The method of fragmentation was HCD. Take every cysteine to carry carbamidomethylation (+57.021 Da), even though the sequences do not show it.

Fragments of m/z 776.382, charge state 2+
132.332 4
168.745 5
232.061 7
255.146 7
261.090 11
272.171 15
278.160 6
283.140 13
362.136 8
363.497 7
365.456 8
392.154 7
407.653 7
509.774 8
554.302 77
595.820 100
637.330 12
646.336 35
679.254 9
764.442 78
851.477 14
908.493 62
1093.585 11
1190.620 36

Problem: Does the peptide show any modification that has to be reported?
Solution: Yes. Modification list: deamidation on Q2.

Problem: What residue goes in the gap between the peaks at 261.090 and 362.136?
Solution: Spacing 101.046 -> threonine (T), residue mass 101.048.

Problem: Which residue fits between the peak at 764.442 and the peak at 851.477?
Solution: A gap of 87.035 fits serine (S), residue mass 87.032.

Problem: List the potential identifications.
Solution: MQ[+0.9840]TPGQGSPLPGQPR
Probability: 99%

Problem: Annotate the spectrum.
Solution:
y12^2+	595.82
y7	764.44
y5	554.30
y9	908.49
y12	1190.62
y13^2+	646.34
y2	272.17
y8	851.48
int PGQ	283.14
y13-18^2+	637.33
y11	1093.59
b2	261.09
b3	362.14
y10-18^2+	509.77
y2-17	255.15